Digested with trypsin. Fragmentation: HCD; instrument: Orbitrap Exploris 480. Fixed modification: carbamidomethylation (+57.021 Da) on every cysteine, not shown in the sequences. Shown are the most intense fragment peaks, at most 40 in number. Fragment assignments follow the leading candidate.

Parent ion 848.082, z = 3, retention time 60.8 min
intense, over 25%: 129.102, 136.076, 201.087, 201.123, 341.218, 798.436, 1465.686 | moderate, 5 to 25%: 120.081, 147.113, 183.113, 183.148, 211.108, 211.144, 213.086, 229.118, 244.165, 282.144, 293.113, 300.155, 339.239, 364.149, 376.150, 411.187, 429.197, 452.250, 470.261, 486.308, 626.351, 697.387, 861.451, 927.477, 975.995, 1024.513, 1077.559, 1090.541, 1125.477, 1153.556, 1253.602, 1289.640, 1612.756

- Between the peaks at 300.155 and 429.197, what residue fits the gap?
  gap=129.042; residue=glutamate (E); residue mass=129.043

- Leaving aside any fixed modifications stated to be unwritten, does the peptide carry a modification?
  No, none.

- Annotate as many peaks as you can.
  147.113 y1 +K, 244.165 y2 +P, 341.218 y3 +P, 470.261 y4 +E, 626.351 y6 +GV, 697.387 y7 +A, 798.436 y8 +T, 927.477 y9 +E, 1090.541 y10 +Y, 1253.602 y11 +Y, 1465.686 y13 +PD, 1612.756 y14 +F, 975.995 y17^2 +PLK, 229.118 b2 +EV, 300.155 b3 +A, 429.197 b4 +E, 1077.559 b9, 1289.640 b11 +PD, 129.102 y1-18, 452.250 y4-18, 211.108 b2-18, 282.144 b3-18, 411.187 b4-18, 201.123 a2, 183.148 internal PL-28, 201.087 internal AE, 211.144 internal PL, 213.086 internal PD, 293.113 internal EY, 339.239 internal PLK, 364.149 internal AEY, 376.150 internal PDY, 486.308 internal PLKF, 120.081 imm(F), 136.076 imm(Y)

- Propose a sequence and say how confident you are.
  EVAEYPLKFPDYYETAGVEPPK [0.99]

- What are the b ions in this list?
  b2, b3, b4, b9 and b11.

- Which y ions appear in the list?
  y1, y2, y3, y4, y6, y7, y8, y9, y10, y11, y13, y14 and y17.

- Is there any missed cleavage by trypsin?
  Number missed: 1, directly after K8.